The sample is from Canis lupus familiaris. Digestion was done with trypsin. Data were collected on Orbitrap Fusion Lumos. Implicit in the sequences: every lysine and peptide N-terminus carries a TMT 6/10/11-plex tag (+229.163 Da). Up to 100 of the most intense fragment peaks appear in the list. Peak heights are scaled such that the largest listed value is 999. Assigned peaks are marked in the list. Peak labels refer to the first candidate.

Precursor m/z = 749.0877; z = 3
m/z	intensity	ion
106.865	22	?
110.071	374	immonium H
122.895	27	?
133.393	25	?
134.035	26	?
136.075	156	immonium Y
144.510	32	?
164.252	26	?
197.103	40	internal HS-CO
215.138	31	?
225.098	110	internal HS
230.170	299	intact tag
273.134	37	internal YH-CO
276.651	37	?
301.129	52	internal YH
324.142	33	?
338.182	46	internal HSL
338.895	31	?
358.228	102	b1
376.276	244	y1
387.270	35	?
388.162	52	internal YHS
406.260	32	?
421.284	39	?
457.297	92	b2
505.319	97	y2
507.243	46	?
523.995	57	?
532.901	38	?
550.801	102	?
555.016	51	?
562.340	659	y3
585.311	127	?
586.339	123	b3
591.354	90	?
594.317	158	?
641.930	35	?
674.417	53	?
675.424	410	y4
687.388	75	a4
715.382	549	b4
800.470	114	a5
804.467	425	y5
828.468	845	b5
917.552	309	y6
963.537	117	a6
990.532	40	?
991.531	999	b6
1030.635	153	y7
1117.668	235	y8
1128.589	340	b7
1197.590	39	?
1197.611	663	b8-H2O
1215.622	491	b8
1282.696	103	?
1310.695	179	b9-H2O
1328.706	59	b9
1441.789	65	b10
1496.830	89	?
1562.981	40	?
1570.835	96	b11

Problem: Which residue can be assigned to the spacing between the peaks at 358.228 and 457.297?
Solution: Between the peaks lies a gap of 99.069, matching valine (V), for which the residue mass is 99.068.

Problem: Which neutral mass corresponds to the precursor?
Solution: 2244.241 Da, the result of (m/z minus 1.00728) times 3.

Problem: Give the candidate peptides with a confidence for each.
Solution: QVEELYHSLLELGEK, probability 99%

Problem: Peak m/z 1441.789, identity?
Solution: That peak, m/z 1441.789, is b10: the first 10 residues (QVEELYHSLL), charge 1+.